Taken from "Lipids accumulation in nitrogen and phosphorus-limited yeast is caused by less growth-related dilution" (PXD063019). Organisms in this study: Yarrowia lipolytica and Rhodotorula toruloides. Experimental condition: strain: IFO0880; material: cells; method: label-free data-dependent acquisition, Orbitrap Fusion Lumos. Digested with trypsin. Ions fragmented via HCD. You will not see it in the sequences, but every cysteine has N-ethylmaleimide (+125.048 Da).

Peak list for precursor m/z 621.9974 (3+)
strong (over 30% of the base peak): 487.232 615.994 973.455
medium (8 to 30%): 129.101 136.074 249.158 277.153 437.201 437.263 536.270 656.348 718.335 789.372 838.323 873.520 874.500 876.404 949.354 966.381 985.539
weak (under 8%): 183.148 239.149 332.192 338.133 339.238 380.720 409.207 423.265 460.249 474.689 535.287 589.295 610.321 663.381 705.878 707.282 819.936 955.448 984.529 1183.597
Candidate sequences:
* QPEVVKPLPSAEEQGGAK (confident, 99%)
Calculated monoisotopic mass: 1862.9738 Da
Backbone bonds with an ion: 11 of 17
Residues the ladder does not order: Q1-P2, E3-V4, P7-L8, G15-K18
Fragment ions: y1-H2O 129.101, y4 332.192, b3-NH3 338.133, int. KPL 339.238, b7-H2O²⁺ 380.720, b4-NH3 437.201, b8-H2O²⁺ 437.263, y5 460.249, y10²⁺ 487.232, b5-H2O 535.287, b5-NH3 536.270, y6 589.295, parent-H2O³⁺ 615.994, y13²⁺ 656.348, b6-H2O 663.381, y14²⁺ 705.878, y7 718.335, y8 789.372, y16²⁺ 819.936, b8-H2O 873.520, b8-NH3 874.500, y9 876.404, y10-H2O 955.448, y10 973.455, y12 1183.597